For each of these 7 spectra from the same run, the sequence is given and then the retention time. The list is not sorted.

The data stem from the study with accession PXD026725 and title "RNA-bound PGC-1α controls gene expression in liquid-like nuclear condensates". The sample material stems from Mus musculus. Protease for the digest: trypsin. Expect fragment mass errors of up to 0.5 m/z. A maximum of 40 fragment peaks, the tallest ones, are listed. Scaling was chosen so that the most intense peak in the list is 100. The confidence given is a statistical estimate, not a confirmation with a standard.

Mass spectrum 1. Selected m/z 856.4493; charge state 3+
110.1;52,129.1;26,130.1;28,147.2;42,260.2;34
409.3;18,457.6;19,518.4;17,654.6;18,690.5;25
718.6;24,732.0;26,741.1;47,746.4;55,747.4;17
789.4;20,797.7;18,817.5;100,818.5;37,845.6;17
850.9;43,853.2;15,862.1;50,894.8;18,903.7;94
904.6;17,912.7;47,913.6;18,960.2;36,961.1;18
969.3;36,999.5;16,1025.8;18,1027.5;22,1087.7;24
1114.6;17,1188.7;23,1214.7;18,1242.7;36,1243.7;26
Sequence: RSQSASEAPLSQHTLETLLEEIK
Match confidence: confident, 99%
Next best: nothing close
Peak annotations:
110.1;52 imm H,129.1;26 a1 or y1-H2O,130.1;28 y1-NH3,147.2;42 y1,260.2;34 y2
409.3;18 b8^2+,457.6;19 ?,518.4;17 y4,654.6;18 y11-H2O^2+,690.5;25 b13^2+
718.6;24 y12-H2O^2+,732.0;26 b14-H2O^2+,741.1;47 b14^2+,746.4;55 b7,747.4;17 b7 M+1
789.4;20 a8,797.7;18 b15^2+,817.5;100 b8,818.5;37 b8 M+1,845.6;17 y7
850.9;43 precursor-H2O^3+,853.2;15 b16-H2O^2+,862.1;50 b16^2+,894.8;18 ?,903.7;94 ?
904.6;17 ?,912.7;47 b17^2+,913.6;18 ?,960.2;36 b18-H2O^2+,961.1;18 ?
969.3;36 b18^2+,999.5;16 a10,1025.8;18 b19^2+,1027.5;22 b10,1087.7;24 y9
1114.6;17 b11,1188.7;23 y10,1214.7;18 a12,1242.7;36 b12,1243.7;26 b12 M+1
RT: 66.4 min

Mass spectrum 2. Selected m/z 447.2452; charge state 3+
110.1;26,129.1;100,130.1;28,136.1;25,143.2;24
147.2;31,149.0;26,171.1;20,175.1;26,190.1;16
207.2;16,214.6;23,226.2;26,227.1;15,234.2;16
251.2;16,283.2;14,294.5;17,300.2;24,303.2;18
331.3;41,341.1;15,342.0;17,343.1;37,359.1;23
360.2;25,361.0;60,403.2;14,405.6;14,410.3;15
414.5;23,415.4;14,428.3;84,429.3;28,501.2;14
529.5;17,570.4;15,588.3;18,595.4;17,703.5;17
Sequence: VAGPKEASATPPSK
Match confidence: confident, 99%
Next best: nothing close
Peak annotations:
110.1;26 ?,129.1;100 y1-H2O,130.1;28 ?,136.1;25 ?,143.2;24 a2
147.2;31 y1,149.0;26 ?,171.1;20 b2,175.1;26 ?,190.1;16 ?
207.2;16 ?,214.6;23 y4^2+,226.2;26 ?,227.1;15 ?,234.2;16 y2
251.2;16 ?,283.2;14 ?,294.5;17 ?,300.2;24 ?,303.2;18 ?
331.3;41 y3,341.1;15 ?,342.0;17 ?,343.1;37 ?,359.1;23 ?
360.2;25 ?,361.0;60 ?,403.2;14 ?,405.6;14 ?,410.3;15 y4-H2O
414.5;23 ?,415.4;14 ?,428.3;84 y4,429.3;28 y4 M+1,501.2;14 ?
529.5;17 ?,570.4;15 ?,588.3;18 b13-H2O^2+,595.4;17 ?,703.5;17 ?
RT: 20.3 min

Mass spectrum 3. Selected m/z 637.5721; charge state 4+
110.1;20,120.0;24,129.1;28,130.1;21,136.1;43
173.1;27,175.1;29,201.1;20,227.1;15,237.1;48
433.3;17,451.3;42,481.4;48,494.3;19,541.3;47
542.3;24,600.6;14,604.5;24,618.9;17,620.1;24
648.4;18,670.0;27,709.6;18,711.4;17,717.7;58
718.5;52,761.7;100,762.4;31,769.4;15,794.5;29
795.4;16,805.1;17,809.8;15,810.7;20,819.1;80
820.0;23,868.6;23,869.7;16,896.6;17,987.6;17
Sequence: VHLTPYTVDSPTC[+57.0215]DFLELQRR
Match confidence: confident, 99%
Next best: nothing close
Peak annotations:
110.1;20 imm H,120.0;24 imm F,129.1;28 ?,130.1;21 ?,136.1;43 imm Y
173.1;27 ?,175.1;29 y1,201.1;20 ?,227.1;15 ?,237.1;48 b2
433.3;17 b4-H2O,451.3;42 b4,481.4;48 y7^2+,494.3;19 ?,541.3;47 ?
542.3;24 ?,600.6;14 ?,604.5;24 ?,618.9;17 y9^2+,620.1;24 ?
648.4;18 ?,670.0;27 ?,709.6;18 ?,711.4;17 b6,717.7;58 y11^2+
718.5;52 ?,761.7;100 y12^2+,762.4;31 ?,769.4;15 ?,794.5;29 ?
795.4;16 ?,805.1;17 ?,809.8;15 ?,810.7;20 ?,819.1;80 y13^2+
820.0;23 ?,868.6;23 y14^2+,869.7;16 ?,896.6;17 ?,987.6;17 ?
RT: 60.1 min

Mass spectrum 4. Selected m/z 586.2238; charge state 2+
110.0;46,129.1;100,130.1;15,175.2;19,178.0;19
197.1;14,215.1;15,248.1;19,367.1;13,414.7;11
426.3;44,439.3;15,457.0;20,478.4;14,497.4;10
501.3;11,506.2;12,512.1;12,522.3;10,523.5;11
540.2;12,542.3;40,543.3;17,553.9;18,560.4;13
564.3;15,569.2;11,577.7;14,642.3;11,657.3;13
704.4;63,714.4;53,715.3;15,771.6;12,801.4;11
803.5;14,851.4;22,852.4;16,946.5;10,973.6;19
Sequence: C[+57.0215]C[+57.0215]HGDYGFR
Match confidence: confident, 99%
Next best: nothing close
Peak annotations:
110.0;46 imm H,129.1;100 ?,130.1;15 ?,175.2;19 y1,178.0;19 ?
197.1;14 ?,215.1;15 ?,248.1;19 ?,367.1;13 ?,414.7;11 ?
426.3;44 y7^2+,439.3;15 ?,457.0;20 ?,478.4;14 ?,497.4;10 y8-H2O^2+ or b4-H2O
501.3;11 ?,506.2;12 y8^2+,512.1;12 ?,522.3;10 ?,523.5;11 ?
540.2;12 ?,542.3;40 y4,543.3;17 y4 M+1,553.9;18 ?,560.4;13 ?
564.3;15 ?,569.2;11 ?,577.7;14 ?,642.3;11 ?,657.3;13 y5
704.4;63 ?,714.4;53 y6,715.3;15 y6 M+1,771.6;12 ?,801.4;11 ?
803.5;14 ?,851.4;22 y7,852.4;16 y7 M+1,946.5;10 ?,973.6;19 ?
RT: 25.9 min

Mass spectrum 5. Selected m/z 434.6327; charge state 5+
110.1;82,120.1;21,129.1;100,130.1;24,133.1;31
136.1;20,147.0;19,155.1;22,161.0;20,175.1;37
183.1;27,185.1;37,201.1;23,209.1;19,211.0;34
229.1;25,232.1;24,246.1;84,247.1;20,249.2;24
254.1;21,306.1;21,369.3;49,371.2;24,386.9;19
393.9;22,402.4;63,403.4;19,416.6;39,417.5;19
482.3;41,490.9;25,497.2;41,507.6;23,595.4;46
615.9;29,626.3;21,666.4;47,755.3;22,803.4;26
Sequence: C[+57.0215]LPRQDEEKPLHALLHGR
Match confidence: confident, 99%
Next best: nothing close
Peak annotations:
110.1;82 imm H,120.1;21 ?,129.1;100 ?,130.1;24 ?,133.1;31 a1
136.1;20 ?,147.0;19 ?,155.1;22 ?,161.0;20 ?,175.1;37 y1
183.1;27 ?,185.1;37 y3^2+,201.1;23 ?,209.1;19 ?,211.0;34 ?
229.1;25 ?,232.1;24 y2,246.1;84 a2,247.1;20 ?,249.2;24 ?
254.1;21 ?,306.1;21 ?,369.3;49 y3,371.2;24 b3,386.9;19 ?
393.9;22 ?,402.4;63 y7^2+,403.4;19 ?,416.6;39 ?,417.5;19 ?
482.3;41 y4,490.9;25 ?,497.2;41 ?,507.6;23 y9^2+,595.4;46 y5
615.9;29 ?,626.3;21 ?,666.4;47 y6,755.3;22 ?,803.4;26 y7
RT: 41.6 min

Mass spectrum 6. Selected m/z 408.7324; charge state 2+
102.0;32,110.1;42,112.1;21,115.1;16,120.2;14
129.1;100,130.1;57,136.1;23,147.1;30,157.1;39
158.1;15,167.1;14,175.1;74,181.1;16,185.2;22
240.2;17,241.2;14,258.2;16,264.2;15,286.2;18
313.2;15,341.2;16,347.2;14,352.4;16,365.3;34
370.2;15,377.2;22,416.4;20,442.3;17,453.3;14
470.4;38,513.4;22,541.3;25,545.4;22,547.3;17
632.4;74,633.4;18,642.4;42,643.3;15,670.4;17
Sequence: SPSEIKR
Match confidence: fairly confident, 90%
Next best: nothing close
Peak annotations:
102.0;32 ?,110.1;42 ?,112.1;21 ?,115.1;16 ?,120.2;14 ?
129.1;100 ?,130.1;57 ?,136.1;23 ?,147.1;30 ?,157.1;39 a2 or y1-H2O
158.1;15 ?,167.1;14 b2-H2O,175.1;74 y1,181.1;16 ?,185.2;22 b2
240.2;17 ?,241.2;14 ?,258.2;16 ?,264.2;15 ?,286.2;18 ?
313.2;15 ?,341.2;16 ?,347.2;14 ?,352.4;16 ?,365.3;34 y6^2+
370.2;15 ?,377.2;22 ?,416.4;20 y3,442.3;17 ?,453.3;14 ?
470.4;38 ?,513.4;22 ?,541.3;25 ?,545.4;22 y4,547.3;17 ?
632.4;74 y5,633.4;18 y5 M+1,642.4;42 b6,643.3;15 b6 M+1,670.4;17 ?
RT: 14.8 min

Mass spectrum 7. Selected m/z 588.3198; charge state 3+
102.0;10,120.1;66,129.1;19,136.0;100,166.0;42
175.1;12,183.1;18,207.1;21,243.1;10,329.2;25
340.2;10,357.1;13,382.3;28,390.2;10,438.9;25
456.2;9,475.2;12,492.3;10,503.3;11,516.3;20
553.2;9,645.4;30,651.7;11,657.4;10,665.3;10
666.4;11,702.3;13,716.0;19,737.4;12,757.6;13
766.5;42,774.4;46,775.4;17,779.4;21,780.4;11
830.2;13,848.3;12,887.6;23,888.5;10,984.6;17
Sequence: AKSHLELPLEENLNR
Match confidence: confident, 99%
Next best: nothing close
Peak annotations:
102.0;10 ?,120.1;66 ?,129.1;19 ?,136.0;100 ?,166.0;42 ?
175.1;12 y1,183.1;18 b2-NH3,207.1;21 ?,243.1;10 ?,329.2;25 ?
340.2;10 ?,357.1;13 ?,382.3;28 ?,390.2;10 b7^2+,438.9;25 b8^2+
456.2;9 ?,475.2;12 ?,492.3;10 ?,503.3;11 ?,516.3;20 y4
553.2;9 ?,645.4;30 y5,651.7;11 ?,657.4;10 ?,665.3;10 ?
666.4;11 b6,702.3;13 ?,716.0;19 ?,737.4;12 ?,757.6;13 ?
766.5;42 ?,774.4;46 y6,775.4;17 y6 M+1,779.4;21 b7,780.4;11 b7 M+1
830.2;13 ?,848.3;12 ?,887.6;23 y7,888.5;10 y7 M+1,984.6;17 y8
RT: 51.4 min